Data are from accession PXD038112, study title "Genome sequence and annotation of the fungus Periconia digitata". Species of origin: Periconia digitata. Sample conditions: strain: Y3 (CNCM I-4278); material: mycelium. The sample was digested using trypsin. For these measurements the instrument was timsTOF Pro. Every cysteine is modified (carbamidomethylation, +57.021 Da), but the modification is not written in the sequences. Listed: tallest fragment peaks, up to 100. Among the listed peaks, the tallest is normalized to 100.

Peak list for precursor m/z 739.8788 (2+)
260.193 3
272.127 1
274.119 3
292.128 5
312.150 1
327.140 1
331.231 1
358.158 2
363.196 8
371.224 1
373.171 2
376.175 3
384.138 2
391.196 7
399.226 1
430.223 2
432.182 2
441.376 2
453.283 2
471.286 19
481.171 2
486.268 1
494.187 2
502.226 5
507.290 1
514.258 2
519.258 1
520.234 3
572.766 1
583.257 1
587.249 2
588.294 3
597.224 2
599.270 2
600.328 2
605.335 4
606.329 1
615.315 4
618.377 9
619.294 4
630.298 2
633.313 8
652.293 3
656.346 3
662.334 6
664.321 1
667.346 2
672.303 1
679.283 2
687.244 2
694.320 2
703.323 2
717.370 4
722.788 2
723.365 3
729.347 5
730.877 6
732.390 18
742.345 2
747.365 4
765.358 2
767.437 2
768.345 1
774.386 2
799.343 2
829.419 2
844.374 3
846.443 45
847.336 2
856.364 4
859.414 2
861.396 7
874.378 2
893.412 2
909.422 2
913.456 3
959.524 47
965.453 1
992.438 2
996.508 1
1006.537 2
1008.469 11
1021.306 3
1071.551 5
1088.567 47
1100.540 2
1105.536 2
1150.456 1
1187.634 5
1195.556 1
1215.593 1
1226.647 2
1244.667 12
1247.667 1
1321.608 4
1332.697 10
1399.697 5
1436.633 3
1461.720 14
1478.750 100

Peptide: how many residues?
It contains 13 residues.

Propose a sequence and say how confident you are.
FSGVEINNFPNLK
ID confidence: confident

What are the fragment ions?
y2	260.193
y4	471.286
y6	732.390
y7	846.443
y8	959.524
y9	1088.567
y10	1187.634
y11	1244.667
b3	292.128
b4	391.196
b5	520.234
b6	633.313
b7	747.365
b8	861.396
b9	1008.469
b10	1105.536
y7-NH3	829.419
y9-NH3	1071.551
y11-H2O	1226.647
b3-H2O	274.119
b5-H2O	502.226
b6-H2O	615.315
b7-H2O	729.347
b8-NH3	844.374
precursor-H2O 2+	730.877
precursor	1478.750
int(SGVE)	373.171